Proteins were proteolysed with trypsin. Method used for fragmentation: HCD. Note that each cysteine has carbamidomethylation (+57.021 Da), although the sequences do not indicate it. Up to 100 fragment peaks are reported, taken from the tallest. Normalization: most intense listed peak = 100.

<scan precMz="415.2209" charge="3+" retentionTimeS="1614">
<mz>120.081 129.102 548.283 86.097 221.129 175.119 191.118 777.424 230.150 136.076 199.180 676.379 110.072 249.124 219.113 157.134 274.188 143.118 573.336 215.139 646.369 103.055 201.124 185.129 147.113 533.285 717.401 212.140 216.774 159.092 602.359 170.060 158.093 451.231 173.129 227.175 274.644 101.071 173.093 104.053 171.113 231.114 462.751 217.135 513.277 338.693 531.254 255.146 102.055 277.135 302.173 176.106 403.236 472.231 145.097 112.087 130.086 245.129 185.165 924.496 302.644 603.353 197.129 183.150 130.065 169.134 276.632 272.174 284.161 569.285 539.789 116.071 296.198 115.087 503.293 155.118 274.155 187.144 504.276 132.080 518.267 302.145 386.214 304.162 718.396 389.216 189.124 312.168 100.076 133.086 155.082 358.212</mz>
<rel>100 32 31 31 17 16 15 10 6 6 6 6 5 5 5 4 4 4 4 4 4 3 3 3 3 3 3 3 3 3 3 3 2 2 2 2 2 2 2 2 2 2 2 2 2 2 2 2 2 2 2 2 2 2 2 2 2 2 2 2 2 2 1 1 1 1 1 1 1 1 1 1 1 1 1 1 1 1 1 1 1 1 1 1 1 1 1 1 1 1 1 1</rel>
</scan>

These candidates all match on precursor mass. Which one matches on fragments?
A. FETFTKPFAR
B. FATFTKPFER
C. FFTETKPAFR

Answer: B

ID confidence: 99%
Assigned peaks: F immonium 120.081, y4 548.283, internal TF-CO 221.129, y1 175.119, a2 191.118, y6 777.424, internal TK 230.150, y5 676.379, internal TF 249.124, b2 219.113, internal TK-H2O 212.140, y1-NH3 158.093, y3 451.231, y4 2+ 274.644, internal AT 173.093, internal TF-H2O 231.114, y7 2+ 462.751, internal PF-CO 217.135, y8 2+ 513.277, y5 2+ 338.693, y4-NH3 531.254, E immonium 102.055, internal AT-CO 145.097, R-NH3 immonium 112.087, internal PF 245.129, y7 924.496, y9-H2O 2+ 539.789, y2 304.162, y6 2+ 389.216, internal AT-H2O 155.082